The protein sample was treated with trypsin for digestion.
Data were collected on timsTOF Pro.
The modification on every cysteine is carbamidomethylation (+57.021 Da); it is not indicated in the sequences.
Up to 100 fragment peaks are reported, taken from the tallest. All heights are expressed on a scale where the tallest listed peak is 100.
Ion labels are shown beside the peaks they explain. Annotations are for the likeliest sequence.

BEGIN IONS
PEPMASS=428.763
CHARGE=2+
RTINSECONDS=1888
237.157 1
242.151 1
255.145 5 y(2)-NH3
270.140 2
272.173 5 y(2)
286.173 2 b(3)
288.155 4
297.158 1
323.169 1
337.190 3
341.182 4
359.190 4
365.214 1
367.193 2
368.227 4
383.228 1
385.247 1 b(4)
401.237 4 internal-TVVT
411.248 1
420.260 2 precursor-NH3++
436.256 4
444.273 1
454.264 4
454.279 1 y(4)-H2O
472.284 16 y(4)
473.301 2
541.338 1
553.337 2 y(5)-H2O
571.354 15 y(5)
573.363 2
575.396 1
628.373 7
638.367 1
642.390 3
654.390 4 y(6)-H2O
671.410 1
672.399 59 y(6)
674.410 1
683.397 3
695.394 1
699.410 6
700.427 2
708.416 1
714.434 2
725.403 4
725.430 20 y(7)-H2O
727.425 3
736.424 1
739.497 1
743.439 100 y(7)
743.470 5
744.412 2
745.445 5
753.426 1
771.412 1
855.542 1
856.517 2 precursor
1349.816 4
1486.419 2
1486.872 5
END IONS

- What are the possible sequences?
  LATVVTPR (prob. 99%)

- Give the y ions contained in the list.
  y2, y4, y5, y6 and y7.

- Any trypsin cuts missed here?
  None were missed.